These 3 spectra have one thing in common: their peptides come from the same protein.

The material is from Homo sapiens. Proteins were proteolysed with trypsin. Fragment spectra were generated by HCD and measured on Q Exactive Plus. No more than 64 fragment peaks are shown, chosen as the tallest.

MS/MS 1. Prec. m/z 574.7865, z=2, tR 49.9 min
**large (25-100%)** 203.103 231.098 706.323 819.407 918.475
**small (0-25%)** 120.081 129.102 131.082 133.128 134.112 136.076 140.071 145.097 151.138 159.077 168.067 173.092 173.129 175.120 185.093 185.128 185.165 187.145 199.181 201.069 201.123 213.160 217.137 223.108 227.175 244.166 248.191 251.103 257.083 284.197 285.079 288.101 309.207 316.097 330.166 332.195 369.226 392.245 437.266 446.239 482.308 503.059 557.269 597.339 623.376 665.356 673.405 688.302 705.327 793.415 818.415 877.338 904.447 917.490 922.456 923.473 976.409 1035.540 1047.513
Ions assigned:
185.128 y1 +R(+10.01)
332.195 y2 +F
446.239 y3 +N
706.323 y5 +ME
819.407 y6 +L
918.475 y7 +V
1047.513 y8 +E
231.098 b2 +TE
330.166 b3 +V
557.269 y4-H2O
203.103 a2
185.165 internal VL-CO
213.160 internal VL
120.081 imm(F)
Peptide call: TEVLMENFR(+10.01)
Certainty: secure, 99%

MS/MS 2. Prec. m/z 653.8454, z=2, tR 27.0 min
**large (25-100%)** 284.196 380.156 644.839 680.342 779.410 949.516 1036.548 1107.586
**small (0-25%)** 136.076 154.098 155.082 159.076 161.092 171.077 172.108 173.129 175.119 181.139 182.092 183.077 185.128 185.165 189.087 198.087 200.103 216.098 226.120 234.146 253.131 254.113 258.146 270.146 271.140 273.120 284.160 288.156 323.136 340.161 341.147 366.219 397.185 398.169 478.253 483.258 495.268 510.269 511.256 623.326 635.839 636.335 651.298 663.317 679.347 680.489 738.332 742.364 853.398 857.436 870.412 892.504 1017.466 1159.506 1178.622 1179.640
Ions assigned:
181.139 y1 +R(+6.02)
366.219 y3 +NA
623.326 y5 +QE
680.342 y6 +G
779.410 y7 +V
949.516 y9 +GL
1036.548 y10 +S
1107.586 y11 +A
1178.622 y12 +A
200.103 b2 +QA
271.140 b3 +A
663.317 y6-NH3
182.092 b2-H2O
183.077 b2-NH3
253.131 b3-H2O
254.113 b3-NH3
340.161 b4-H2O
341.147 b4-NH3
397.185 b5-H2O
398.169 b5-NH3
510.269 b6-H2O
511.256 b6-NH3
172.108 a2
644.839 p-H2O 2+
159.076 internal AS
198.087 internal ASG-H2O
216.098 internal ASG
258.146 internal SGL
Peptide call: QAASGLVGQENAR(+6.02)
Certainty: secure, 99%

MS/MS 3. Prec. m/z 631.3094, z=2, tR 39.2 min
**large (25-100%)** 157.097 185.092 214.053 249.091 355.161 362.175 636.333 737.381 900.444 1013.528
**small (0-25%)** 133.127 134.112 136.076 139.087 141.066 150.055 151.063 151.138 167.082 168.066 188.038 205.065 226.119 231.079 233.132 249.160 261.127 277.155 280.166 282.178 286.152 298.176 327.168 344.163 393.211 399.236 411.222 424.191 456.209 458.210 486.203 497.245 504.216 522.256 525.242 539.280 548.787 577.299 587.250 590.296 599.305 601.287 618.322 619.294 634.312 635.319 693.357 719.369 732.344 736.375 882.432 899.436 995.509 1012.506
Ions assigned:
151.138 y1 +K(+4.03)
282.178 y2 +M
411.222 y3 +E
539.280 y4 +Q
636.333 y5 +P
737.381 y6 +T
900.444 y7 +Y
1013.528 y8 +L
249.091 b2 +TM(+15.99)
362.175 b3 +L
525.242 b4 +Y
133.127 y1-H2O
134.112 y1-NH3
393.211 y3-H2O
522.256 y4-NH3
618.322 y5-H2O
719.369 y6-H2O
882.432 y7-H2O
995.509 y8-H2O
185.092 b2-CH4SO
231.079 b2-H2O
298.176 b3-CH4SO
344.163 b3-H2O
497.245 a4
226.119 internal PQ
233.132 internal M(+15.99)L-CO
249.160 internal LY-CO
261.127 internal M(+15.99)L
277.155 internal LY
327.168 internal TPQ
355.161 internal PQE
424.191 internal M(+15.99)LY
456.209 internal TPQE
486.203 internal PQEM
136.076 imm(Y)
Peptide call: TM(+15.99)LYTPQEMK(+4.03)
Certainty: secure, 99%

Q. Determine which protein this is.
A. RuvB-like 1 (RUVBL1, Q9Y265).

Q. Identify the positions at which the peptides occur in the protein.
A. QAASGLVGQENAR (34-46), TEVLMENFR (109-117), TMLYTPQEMK (363-372).

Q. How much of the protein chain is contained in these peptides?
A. Coverage = 32/456 residues = 7%.